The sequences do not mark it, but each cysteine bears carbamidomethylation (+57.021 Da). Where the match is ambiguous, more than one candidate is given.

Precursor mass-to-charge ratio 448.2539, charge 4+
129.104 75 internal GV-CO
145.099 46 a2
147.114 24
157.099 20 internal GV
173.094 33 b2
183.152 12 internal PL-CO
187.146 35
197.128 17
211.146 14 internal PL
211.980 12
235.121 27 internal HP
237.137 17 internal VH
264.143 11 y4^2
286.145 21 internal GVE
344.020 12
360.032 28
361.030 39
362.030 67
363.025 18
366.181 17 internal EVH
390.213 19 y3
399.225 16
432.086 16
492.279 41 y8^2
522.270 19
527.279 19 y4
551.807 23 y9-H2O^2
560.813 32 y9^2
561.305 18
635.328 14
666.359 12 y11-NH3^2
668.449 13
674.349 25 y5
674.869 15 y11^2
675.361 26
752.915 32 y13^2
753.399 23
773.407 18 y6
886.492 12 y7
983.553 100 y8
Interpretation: ATLGVEVHPLVFHTNR - 99%
PTMs: none; Explained intensity: 62%; Cleavages seen: 10 of 15; Protein match: GTP-binding nuclear protein Ran (RAN, P62826); Measured neutral mass: 1788.986 Da; Specificity: one end was not made by the enzyme; Order taken from the database: A1-T2, G4-V5, E6-V7, T14-R16

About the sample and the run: The sample under study is from Homo sapiens. Conditions of this sample: strain: HK-2; material: cells. Proteolytic enzyme: trypsin. Mass spectrometer Q Exactive, fragmentation HCD.